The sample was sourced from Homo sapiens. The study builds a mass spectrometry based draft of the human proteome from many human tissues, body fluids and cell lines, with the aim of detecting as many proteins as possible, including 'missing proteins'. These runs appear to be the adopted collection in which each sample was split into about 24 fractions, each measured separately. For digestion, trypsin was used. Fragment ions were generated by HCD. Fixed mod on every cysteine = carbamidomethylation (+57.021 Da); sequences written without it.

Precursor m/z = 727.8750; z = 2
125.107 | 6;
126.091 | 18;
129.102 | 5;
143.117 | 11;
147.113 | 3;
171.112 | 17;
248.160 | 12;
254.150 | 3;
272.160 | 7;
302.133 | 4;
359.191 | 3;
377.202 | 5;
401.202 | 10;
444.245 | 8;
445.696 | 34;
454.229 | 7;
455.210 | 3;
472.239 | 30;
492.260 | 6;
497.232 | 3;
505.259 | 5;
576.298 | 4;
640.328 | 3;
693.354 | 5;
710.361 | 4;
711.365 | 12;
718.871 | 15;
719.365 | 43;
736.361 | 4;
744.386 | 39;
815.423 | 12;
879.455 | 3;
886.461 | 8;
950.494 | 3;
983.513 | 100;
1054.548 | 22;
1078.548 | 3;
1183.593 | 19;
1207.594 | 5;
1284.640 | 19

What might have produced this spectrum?
(ac)-KTEAPAAPAAQETK
Certainty: firm, 99%

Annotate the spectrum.
m/z 147.113: y1
m/z 248.160: y2
m/z 377.202: y3
m/z 505.259: y4
m/z 576.298: y5
m/z 744.386: y7
m/z 815.423: y8
m/z 886.461: y9
m/z 983.513: y10
m/z 492.260: y10^2+
m/z 1054.548: y11
m/z 1183.593: y12
m/z 1284.640: y13
m/z 171.112: b1
m/z 272.160: b2
m/z 401.202: b3
m/z 472.239: b4
m/z 640.328: b6
m/z 711.365: b7
m/z 879.455: b9
m/z 950.494: b10
m/z 1078.548: b11
m/z 1207.594: b12
m/z 129.102: y1-H2O
m/z 359.191: y3-H2O
m/z 254.150: b2-H2O
m/z 454.229: b4-H2O
m/z 455.210: b4-NH3
m/z 693.354: b7-H2O
m/z 143.117: a1
m/z 444.245: a4
m/z 718.871: p-H2O^2+
m/z 719.365: p-NH3^2+
m/z 302.133: TEA internal
m/z 497.232: PAAQE internal

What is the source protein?
Brain acid soluble protein 1 (BASP1, P80723), residues 150 to 163.

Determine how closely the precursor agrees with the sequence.
The deviation from the calculated m/z of 727.8779 is -4.0 ppm.